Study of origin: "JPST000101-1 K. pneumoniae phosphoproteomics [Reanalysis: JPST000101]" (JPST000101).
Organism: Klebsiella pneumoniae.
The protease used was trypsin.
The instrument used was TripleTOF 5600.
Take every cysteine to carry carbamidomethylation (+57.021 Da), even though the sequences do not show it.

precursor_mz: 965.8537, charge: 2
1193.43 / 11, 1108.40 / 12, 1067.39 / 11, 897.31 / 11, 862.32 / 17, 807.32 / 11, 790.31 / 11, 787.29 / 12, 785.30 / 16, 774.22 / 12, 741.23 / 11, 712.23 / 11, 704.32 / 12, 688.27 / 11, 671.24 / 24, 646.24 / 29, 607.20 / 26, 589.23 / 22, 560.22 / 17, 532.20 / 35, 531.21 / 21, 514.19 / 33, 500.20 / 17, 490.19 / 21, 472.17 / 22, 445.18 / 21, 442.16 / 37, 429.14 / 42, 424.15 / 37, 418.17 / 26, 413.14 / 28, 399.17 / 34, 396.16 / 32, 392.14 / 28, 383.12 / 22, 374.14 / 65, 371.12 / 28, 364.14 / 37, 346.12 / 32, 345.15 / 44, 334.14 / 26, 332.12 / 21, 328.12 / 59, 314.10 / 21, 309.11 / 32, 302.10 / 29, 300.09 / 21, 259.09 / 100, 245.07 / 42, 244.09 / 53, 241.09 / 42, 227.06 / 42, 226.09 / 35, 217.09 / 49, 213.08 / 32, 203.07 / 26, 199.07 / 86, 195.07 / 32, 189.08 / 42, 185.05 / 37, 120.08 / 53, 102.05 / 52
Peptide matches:
1. EDFANETADDSEAGDSEE, probability 90%
Precursor error: +2.9 ppm | Intensity explained: 26% | Species: Klebsiella pneumoniae | Residues the ladder does not order: E1-D2, A4-T7, A8-D10, S11-D15, S16-E18
Matched peaks: {"120.08": "immonium F", "227.06": "b2-H2O", "245.07": "b2", "259.09": "y2-H2O", "302.10": "internal ADD", "346.12": "y3-H2O", "364.14": "y3", "374.14": "b3-H2O", "392.14": "b3", "445.18": "b4-H2O", "688.27": "b6-H2O", "807.32": "b7", "1108.40": "b10"}